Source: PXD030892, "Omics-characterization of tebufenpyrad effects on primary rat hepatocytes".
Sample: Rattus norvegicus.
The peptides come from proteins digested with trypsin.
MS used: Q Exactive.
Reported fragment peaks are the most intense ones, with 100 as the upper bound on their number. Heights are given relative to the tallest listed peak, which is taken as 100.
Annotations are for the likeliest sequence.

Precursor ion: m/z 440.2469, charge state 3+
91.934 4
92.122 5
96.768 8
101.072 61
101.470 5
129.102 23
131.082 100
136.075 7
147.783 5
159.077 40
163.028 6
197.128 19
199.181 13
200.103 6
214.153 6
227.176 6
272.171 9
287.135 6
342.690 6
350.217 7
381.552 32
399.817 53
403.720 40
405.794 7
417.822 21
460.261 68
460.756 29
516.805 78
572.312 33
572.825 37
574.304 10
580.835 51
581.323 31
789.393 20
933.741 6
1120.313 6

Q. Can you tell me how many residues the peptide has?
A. It has 11 residues.

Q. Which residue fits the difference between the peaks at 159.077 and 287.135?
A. Measured gap 128.058 versus residue mass 128.059: a match to glutamine (Q).

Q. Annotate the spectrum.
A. 101.072 (imm. Q); 131.082 (a2); 136.075 (imm. Y); 159.077 (b2); 199.181 (internal LL-CO); 200.103 (internal AQ); 227.176 (internal LL); 272.171 (y2); 287.135 (b3); 403.720 (y6++); 460.261 (y7++); 516.805 (y8++); 572.312 (y9-NH3++); 580.835 (y9++)

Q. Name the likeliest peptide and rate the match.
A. SAQLLSQYRPR, probability 0.99